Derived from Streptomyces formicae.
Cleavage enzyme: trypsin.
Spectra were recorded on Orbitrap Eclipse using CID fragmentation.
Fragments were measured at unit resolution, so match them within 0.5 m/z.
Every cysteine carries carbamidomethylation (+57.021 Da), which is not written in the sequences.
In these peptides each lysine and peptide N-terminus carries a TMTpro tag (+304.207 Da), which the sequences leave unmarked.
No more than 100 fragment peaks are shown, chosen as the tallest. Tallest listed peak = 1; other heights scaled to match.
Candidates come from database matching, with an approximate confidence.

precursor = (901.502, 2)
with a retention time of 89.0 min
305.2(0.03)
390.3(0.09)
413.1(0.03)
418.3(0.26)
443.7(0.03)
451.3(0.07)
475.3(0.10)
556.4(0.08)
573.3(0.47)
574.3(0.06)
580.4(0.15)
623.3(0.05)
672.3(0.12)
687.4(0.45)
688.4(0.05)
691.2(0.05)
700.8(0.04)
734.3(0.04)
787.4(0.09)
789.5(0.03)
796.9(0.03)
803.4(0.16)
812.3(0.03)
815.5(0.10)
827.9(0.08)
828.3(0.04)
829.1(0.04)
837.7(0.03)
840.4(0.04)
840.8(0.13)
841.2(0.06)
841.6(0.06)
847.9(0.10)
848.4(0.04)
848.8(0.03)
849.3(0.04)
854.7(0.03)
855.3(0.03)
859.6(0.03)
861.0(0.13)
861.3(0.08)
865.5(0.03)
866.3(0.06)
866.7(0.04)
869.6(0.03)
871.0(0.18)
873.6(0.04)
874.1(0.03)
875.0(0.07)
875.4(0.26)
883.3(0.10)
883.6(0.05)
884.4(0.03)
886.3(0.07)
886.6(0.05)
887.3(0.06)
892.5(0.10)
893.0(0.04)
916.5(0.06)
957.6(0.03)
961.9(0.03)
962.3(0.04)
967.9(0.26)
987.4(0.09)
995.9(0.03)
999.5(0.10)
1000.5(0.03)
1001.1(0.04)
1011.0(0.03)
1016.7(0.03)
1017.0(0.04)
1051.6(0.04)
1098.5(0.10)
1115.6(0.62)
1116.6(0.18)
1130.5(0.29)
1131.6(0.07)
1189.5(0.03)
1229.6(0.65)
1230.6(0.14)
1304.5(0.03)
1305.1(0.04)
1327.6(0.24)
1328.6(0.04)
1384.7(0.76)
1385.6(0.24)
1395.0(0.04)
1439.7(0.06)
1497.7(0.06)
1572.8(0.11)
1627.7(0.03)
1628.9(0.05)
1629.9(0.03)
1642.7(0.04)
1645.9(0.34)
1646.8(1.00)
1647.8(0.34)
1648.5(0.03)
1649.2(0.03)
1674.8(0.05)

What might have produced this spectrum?
LGPDQALMVPIGMR, probability 0.99

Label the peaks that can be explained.
* 390.3 = a1
* 418.3 = b1
* 475.3 = b2
* 573.3 = y5
* 574.3 = y5 isotope
* 672.3 = y6
* 687.4 = b4
* 688.4 = b4 isotope
* 787.4 = a5
* 803.4 = y7
* 815.5 = b5
* 892.5 = prec-H2O 2+
* 916.5 = y8
* 987.4 = y9
* 999.5 = b7
* 1000.5 = b7 isotope
* 1098.5 = y10-NH3
* 1115.6 = y10
* 1116.6 = y10 isotope
* 1130.5 = b8
* 1131.6 = b8 isotope
* 1229.6 = b9
* 1230.6 = y11
* 1327.6 = y12
* 1328.6 = y12 isotope
* 1384.7 = y13
* 1385.6 = y13 isotope
* 1439.7 = b11
* 1627.7 = b13

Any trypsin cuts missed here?
None present.

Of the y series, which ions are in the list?
y5, y6, y7, y8, y9, y10, y11, y12 and y13.